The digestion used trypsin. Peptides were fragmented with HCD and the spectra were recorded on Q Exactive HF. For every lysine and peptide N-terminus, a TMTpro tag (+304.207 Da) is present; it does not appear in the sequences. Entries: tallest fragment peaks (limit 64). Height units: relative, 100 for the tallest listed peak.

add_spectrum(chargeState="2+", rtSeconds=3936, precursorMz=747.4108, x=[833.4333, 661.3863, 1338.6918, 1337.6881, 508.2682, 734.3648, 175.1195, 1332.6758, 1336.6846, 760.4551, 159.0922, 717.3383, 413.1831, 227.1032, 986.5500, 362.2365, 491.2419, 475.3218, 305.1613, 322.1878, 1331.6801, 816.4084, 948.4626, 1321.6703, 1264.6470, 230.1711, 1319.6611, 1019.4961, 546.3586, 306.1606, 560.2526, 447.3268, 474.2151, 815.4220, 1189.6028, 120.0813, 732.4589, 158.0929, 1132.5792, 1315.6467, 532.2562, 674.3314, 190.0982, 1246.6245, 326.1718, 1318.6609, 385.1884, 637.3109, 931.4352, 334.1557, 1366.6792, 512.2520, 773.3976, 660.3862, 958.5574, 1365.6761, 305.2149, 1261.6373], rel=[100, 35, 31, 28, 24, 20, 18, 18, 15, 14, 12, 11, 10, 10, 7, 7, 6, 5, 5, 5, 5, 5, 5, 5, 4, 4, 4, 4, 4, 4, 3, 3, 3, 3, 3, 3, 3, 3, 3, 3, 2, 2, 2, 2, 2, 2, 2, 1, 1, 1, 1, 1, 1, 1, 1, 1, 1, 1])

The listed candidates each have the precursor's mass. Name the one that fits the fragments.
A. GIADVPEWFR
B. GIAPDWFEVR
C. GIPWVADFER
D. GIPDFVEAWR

A, peptide GIADVPEWFR. Matches among the b and y ions: 15 for A, 7 for B, 5 for C and 5 for D.

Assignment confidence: firm, 99%
Labelled peaks:
m/z 120.0813: immonium F
m/z 158.0929: y1-NH3
m/z 159.0922: immonium W
m/z 175.1195: y1
m/z 227.1032: internal PE
m/z 305.1613: y2-NH3
m/z 305.2149: intact tag
m/z 306.1606: internal WF-CO
m/z 322.1878: y2
m/z 326.1718: internal VPE
m/z 334.1557: internal WF
m/z 362.2365: b1
m/z 413.1831: internal PEW
m/z 447.3268: a2
m/z 475.3218: b2
m/z 491.2419: y3-NH3
m/z 508.2682: y3
m/z 512.2520: internal VPEW
m/z 546.3586: b3
m/z 560.2526: internal PEWF
m/z 637.3109: y4
m/z 661.3863: b4
m/z 717.3383: y5-NH3
m/z 732.4589: a5
m/z 734.3648: y5
m/z 760.4551: b5
m/z 815.4220: y6-H2O
m/z 816.4084: y6-NH3
m/z 833.4333: y6
m/z 931.4352: y7-NH3
m/z 948.4626: y7
m/z 958.5574: a7
m/z 986.5500: b7
m/z 1019.4961: y8
m/z 1132.5792: y9